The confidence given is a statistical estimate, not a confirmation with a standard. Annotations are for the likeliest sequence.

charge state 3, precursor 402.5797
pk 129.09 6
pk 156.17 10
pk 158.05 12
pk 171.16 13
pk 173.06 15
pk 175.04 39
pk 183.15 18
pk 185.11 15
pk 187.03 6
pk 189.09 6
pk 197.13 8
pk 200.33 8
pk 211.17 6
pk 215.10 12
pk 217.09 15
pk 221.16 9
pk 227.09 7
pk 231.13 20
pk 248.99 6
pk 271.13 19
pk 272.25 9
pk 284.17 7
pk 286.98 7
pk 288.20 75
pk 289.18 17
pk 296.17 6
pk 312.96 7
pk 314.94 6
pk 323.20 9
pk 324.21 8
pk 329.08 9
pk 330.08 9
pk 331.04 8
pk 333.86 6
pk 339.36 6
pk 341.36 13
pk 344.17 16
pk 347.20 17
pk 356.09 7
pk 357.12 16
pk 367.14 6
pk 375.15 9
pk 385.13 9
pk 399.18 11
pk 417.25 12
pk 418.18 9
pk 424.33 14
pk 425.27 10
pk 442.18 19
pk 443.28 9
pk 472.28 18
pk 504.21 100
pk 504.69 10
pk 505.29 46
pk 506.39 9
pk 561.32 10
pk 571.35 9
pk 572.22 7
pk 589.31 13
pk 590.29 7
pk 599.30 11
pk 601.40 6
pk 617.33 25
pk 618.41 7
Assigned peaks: 175.04 y(1); 288.20 y(2); 417.25 y(3); 504.21 y(4); 617.33 y(5); 171.16 b(3) 2+; 442.18 b(4); 589.31 b(5); 158.05 y(1)-NH3; 271.13 y(2)-NH3; 399.18 y(3)-H2O; 211.17 b(2)-NH3; 323.20 b(3)-H2O; 571.35 b(5)-H2O; 618.41 y(5) isotope
Ranked matches:
  KVLTFLSELR | very strong
Modified residues: none
Bond coverage: 7 of 9
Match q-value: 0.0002
Taxon: Trichodesmium erythraeum
Neutral mass: 1204.717 Da

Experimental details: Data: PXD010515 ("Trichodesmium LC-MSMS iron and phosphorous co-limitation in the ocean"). Sample from Trichodesmium erythraeum IMS101. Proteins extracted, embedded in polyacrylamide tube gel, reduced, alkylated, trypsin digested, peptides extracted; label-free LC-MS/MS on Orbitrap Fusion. Experimental condition: strain: IMS101. Digestion: trypsin. Recorded on Orbitrap Fusion. Fragment masses are of low resolution, good to about 0.5 m/z.